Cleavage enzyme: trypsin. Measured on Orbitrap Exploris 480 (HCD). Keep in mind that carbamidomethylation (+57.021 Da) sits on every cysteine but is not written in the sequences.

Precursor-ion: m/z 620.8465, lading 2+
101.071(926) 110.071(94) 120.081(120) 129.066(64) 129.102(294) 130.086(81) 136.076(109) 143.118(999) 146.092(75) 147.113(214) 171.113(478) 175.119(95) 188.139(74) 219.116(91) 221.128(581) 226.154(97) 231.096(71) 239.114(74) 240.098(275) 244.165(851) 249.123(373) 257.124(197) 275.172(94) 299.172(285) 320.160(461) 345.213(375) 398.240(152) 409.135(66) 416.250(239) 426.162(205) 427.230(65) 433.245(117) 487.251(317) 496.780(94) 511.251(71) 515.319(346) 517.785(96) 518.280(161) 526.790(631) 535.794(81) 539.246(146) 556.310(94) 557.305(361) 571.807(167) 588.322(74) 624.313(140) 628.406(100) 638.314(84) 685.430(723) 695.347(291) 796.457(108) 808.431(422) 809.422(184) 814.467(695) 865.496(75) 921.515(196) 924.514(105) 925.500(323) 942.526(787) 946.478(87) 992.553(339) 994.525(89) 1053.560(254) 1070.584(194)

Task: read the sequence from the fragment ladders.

Converting the precursor at m/z 620.8465 (2+) to neutral mass gives 1239.678 Da.

y series, read from the C-terminus, beginning at water plus a proton (19.018):
y1 147.113: +128.095 = K
y2 244.165: +97.052 = P
y3 345.213: +101.048 = T
y4 416.250: +71.037 = A
y5 515.319: +99.069 = V
y6 628.406: +113.087 = L/I
y7 685.430: +57.024 = G
y8 814.467: +129.037 = E
y9 942.526: +128.059 = Q
y10 1070.584: +128.058 = Q
Interval from the last y ion to the full peptide (MH+): 170.10 = a gap consistent with A + V, or G + L/I

b series, N-terminal end first, starting from the mass of a proton (1.007):
b2 171.113: +170.106 = a gap consistent with A + V, or G + L/I
b3 299.172: +128.059 = Q
b4 427.230: +128.058 = Q

Combined: [170.106 Da]QQEGLVATPK. These steps give only the mass of each gap. Any L could be I.

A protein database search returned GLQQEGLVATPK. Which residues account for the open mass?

GL weighs 170.106, for the gap of 170.106.
Whole peptide: calculated 1239.682 Da, measured 1239.678.

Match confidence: 0.99
Ions assigned: 147.11 = y1+, 244.17 = y2+, 345.21 = y3+, 416.25 = y4+, 515.32 = y5+, 628.41 = y6+, 685.43 = y7+, 814.47 = y8+, 942.53 = y9+, 1070.58 = y10+, 535.79 = y10++, 171.11 = b2+, 299.17 = b3+, 427.23 = b4+, 129.10 = y1-H2O+, 130.09 = y1-NH3+, 226.15 = y2-H2O+, 398.24 = y4-H2O+, 796.46 = y8-H2O+, 924.51 = y9-H2O+, 925.50 = y9-NH3+, 1053.56 = y10-NH3+, 526.79 = y10-H2O++, 539.25 = b5-NH3+, 143.12 = a2+, 257.12 = QQ internal, 101.07 = imm Q
Likely co-fragmented peptide: TFAIIAHPDAGK/2 at m/z 620.84, with 249.12 = b2+, 275.17 = y3+, 320.16 = b3+, 433.25 = b4+, 487.25 = y5+, 624.31 = y6+, 695.35 = y7+, 808.43 = y8+, 921.52 = y9+, 992.55 = y10+